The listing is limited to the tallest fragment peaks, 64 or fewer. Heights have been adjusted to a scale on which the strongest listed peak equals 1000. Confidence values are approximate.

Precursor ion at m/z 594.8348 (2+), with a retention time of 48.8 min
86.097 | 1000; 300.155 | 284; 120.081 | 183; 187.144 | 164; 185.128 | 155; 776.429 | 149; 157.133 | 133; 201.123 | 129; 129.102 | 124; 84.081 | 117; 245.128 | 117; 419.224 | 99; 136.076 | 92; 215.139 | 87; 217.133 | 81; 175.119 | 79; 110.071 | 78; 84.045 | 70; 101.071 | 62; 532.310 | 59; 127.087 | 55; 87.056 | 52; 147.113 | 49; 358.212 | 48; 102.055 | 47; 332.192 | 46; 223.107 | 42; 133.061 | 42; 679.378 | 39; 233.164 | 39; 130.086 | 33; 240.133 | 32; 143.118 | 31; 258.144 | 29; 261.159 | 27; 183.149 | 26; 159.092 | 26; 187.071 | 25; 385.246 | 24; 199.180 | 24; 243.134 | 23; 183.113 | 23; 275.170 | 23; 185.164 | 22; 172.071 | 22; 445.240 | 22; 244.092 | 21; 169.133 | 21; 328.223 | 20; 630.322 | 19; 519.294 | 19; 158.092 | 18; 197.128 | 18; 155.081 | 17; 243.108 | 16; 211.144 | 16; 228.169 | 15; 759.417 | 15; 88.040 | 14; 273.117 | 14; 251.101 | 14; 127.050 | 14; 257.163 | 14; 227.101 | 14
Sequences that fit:
#1 IADIPFLSGQK, probability 99%
Mods: none
Formula: C55H89N13O16
Calculated mass: 1187.6550 Da
Share of listed intensity explained: 74%
Cleavages seen: 9 of 10
Measured neutral mass: 1187.655 Da
Stretches of unproven order: I1-A2
Peak annotations:
86.097 | 1000 (immonium L/I); 300.155 | 284 (b3); 120.081 | 183 (immonium F); 187.144 | 164 (?); 185.128 | 155 (b2); 776.429 | 149 (y7); 157.133 | 133 (a2); 201.123 | 129 (int LS); 129.102 | 124 (y1-H2O); 84.081 | 117 (immonium K-NH3); 245.128 | 117 (int PF); 419.224 | 99 (y4); 136.076 | 92 (?); 215.139 | 87 (?); 217.133 | 81 (int PF-CO); 175.119 | 79 (?); 110.071 | 78 (?); 84.045 | 70 (immonium Q-NH3); 101.071 | 62 (immonium Q); 532.310 | 59 (y5); 127.087 | 55 (?); 87.056 | 52 (?); 147.113 | 49 (y1); 358.212 | 48 (int IPF); 102.055 | 47 (?); 332.192 | 46 (y3); 223.107 | 42 (?); 133.061 | 42 (?); 679.378 | 39 (y6); 233.164 | 39 (int FL-CO); 130.086 | 33 (y1-NH3); 240.133 | 32 (?); 143.118 | 31 (?); 258.144 | 29 (y2-NH3); 261.159 | 27 (int FL); 183.149 | 26 (int IP-CO); 159.092 | 26 (?); 187.071 | 25 (int AD); 385.246 | 24 (?); 199.180 | 24 (?); 243.134 | 23 (?); 183.113 | 23 (int LS-H2O); 275.170 | 23 (y2); 185.164 | 22 (?); 172.071 | 22 (?); 445.240 | 22 (int PFLS); 244.092 | 21 (?); 169.133 | 21 (?); 328.223 | 20 (?); 630.322 | 19 (int PFLSGQ); 519.294 | 19 (?); 158.092 | 18 (?); 197.128 | 18 (?); 155.081 | 17 (?); 243.108 | 16 (?); 211.144 | 16 (int IP); 228.169 | 15 (?); 759.417 | 15 (?); 88.040 | 14 (immonium D); 273.117 | 14 (int SGQ); 251.101 | 14 (?); 127.050 | 14 (?); 257.163 | 14 (y2-H2O); 227.101 | 14 (?)

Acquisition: The enzyme used for digestion was trypsin. MS/MS fragmentation: HCD.